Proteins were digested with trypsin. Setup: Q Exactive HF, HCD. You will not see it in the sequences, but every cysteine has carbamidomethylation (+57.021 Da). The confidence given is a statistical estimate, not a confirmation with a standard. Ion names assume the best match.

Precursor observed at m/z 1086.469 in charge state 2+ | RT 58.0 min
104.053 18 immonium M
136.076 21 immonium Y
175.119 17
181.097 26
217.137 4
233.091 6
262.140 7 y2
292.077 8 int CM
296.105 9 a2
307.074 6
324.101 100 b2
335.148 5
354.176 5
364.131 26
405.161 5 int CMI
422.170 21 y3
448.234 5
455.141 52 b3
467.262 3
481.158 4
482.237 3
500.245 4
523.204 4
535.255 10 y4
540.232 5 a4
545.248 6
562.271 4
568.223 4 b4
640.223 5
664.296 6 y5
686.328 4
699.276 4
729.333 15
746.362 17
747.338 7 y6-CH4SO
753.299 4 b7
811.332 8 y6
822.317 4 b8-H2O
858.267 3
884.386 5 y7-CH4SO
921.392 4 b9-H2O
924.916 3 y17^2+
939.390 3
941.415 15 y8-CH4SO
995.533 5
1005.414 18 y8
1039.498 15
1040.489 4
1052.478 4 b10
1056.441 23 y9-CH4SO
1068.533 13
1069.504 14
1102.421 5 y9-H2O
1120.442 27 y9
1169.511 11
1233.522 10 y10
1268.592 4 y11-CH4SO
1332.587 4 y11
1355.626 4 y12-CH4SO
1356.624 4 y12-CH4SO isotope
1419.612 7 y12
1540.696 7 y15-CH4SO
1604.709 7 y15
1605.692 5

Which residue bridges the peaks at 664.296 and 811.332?
The gap is 147.036, which matches methionine (M) with oxidation, residue mass 147.035.

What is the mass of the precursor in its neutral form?
The expression (m/z − 1.00728) × 2 evaluates to 2170.923 Da.

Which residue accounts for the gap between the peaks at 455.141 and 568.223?
The gap is 113.082, which matches leucine or isoleucine (L/I), residue mass 113.084.

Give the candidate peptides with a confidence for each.
YCMIGGASVIN(deam)GHM(ox)EICDK
Conf.: 0.99

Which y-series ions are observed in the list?
y2, y3, y4, y5, y6, y8, y9, y10, y11, y12, y15 and y17.